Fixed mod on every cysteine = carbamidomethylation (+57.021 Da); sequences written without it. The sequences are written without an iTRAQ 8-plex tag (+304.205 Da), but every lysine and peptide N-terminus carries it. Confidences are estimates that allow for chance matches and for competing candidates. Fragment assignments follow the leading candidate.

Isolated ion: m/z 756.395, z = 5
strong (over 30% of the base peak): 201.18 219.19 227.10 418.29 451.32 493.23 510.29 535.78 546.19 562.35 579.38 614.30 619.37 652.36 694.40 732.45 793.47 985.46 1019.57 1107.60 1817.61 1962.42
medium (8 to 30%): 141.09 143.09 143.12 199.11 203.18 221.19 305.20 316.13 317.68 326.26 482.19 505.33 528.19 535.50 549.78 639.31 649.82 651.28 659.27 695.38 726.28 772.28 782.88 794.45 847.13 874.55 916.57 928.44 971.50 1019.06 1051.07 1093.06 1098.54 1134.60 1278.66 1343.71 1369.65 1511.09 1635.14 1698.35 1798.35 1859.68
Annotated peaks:
* 451.32 = y1 +K
* 579.38 = y2 +Q
* 694.40 = y3 +D
* 793.47 = y4 +V
* 1019.57 = y6 +PE
* 510.29 = y6²⁺
* 1134.60 = y7 +D
* 782.88 = y11²⁺
* 418.29 = b1 +I
* 505.33 = b2 +S
* 652.36 = b3 +M(ox)
* 928.44 = b5 +M(ox)E
* 985.46 = b6 +G
* 1098.54 = b7 +I
* 1369.65 = b10 +EAA
* 1051.07 = b14²⁺
* 1107.60 = b15²⁺ +L
* 562.35 = y2-NH3
* 199.11 = int PE-CO
* 227.10 = int PE
* 316.13 = int PAM(ox)
* 546.19 = int PAM(ox)DD
* 619.37 = int GEK
* 732.45 = int IGEK
Proposed peptide: ISM(ox)M(ox)EGIEAAIGEKLPAM(ox)DDPEVDQK
Estimated confidence: high, 85%
Also possible: ISM(ox)M(ox)EGIEAAIGEKLP(ox)AMDDPEVDQK, very low, 15%
The fragments leave the site open.
Elemental formula: C140[13C]21H269N38[15N]3O55S3 | Share of listed intensity explained: 54% | Cleavages seen: 15 of 25 | Observed mass: 3776.939 Da | Stretches of unproven order: M4-E5, E8-A10, I11-K14, P16-D19, P21-E22

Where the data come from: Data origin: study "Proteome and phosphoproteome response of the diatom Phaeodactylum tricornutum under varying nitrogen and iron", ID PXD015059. Derived from Phaeodactylum tricornutum. The instrument was LTQ Orbitrap Velos.